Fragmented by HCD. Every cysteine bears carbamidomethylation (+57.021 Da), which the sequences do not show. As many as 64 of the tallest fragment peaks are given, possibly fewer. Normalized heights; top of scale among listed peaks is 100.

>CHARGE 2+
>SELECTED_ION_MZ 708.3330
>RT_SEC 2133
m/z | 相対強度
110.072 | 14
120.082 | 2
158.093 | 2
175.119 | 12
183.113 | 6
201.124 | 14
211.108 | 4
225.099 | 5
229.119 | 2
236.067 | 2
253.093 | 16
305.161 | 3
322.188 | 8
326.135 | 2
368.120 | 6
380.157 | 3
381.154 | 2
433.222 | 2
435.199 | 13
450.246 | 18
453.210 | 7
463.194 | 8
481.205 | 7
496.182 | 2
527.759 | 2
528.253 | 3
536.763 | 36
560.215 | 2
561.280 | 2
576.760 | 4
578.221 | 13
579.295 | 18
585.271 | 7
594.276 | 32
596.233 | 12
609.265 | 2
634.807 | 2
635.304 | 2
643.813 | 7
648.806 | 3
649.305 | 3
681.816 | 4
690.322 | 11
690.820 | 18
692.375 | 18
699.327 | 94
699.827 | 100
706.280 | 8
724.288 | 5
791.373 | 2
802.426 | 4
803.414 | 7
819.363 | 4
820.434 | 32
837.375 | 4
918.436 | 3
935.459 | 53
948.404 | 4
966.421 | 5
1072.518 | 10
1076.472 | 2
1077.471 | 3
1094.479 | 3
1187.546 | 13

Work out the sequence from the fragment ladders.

The neutral mass calculated from the precursor m/z 708.3330 and charge 2+ is 1414.651 Da.

Stepping through the y ions from the C-terminus, beginning from water plus a proton (19.018):
y1 175.119: +156.101 = R
y2 322.188: +147.069 = F
y3 450.246: +128.058 = Q
y4 579.295: +129.049 = E
y5 692.375: +113.080 = L/I
y6 820.434: +128.059 = Q
y7 935.459: +115.025 = D
y8 1072.518: +137.059 = H
y9 1187.546: +115.028 = D
MH+ exceeds the last y ion by 228.11, corresponding to a gap consistent with D + L/I, or E + V, or M + P

b series, reading in from the N-terminus, initial value a proton (1.007):
b2 229.119: +228.112 = a gap consistent with D + L/I, or E + V, or M + P
b4 481.205: +252.086 = a gap consistent with D + H
b5 596.233: +115.028 = D
b6 724.288: +128.055 = Q
b7 837.375: +113.087 = L/I
b8 966.421: +129.046 = E
b9 1094.479: +128.058 = Q
Spacing between the final b ion and MH+ minus water: 303.17 = a gap consistent with F + R

Combined: {228.112}DHDQLEQFR. These steps give only the mass of each gap. L stands for leucine or isoleucine, which have the same mass.

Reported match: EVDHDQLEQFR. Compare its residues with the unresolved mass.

228.112: EV, 228.111 by calculation
Total: 1414.648 Da calculated, 1414.651 Da from the precursor.

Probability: 0.99
Interpreted peaks:
immonium H: 110.072
immonium F: 120.082
y1-NH3: 158.093
y1: 175.119
a2: 201.124
b2-H2O: 211.108
int(DH-CO): 225.099
b2: 229.119
int(DH): 253.093
y2-NH3: 305.161
y2: 322.188
b3-H2O: 326.135
int(DHD): 368.120
int(HDQ): 381.154
y3-NH3: 433.222
y3: 450.246
a4: 453.210
b4-H2O: 463.194
b4: 481.205
int(DHDQ): 496.182
y8-H2O++: 527.759
y8-NH3++: 528.253
y8++: 536.763
y4-H2O: 561.280
b5-H2O: 578.221
y4: 579.295
y9-H2O++: 585.271
y9++: 594.276
b5: 596.233
y10-H2O++: 634.807
y10-NH3++: 635.304
y10++: 643.813
y5: 692.375
precursor-H2O++: 699.327
precursor-H2O++ isotope: 699.827
b6-H2O: 706.280
b6: 724.288
y6-H2O: 802.426
y6-NH3: 803.414
b7-H2O: 819.363
y6: 820.434
b7: 837.375
y7-NH3: 918.436
y7: 935.459
b8-H2O: 948.404
b8: 966.421
y8: 1072.518
b9-H2O: 1076.472
b9-H2O isotope: 1077.471
b9: 1094.479
y9: 1187.546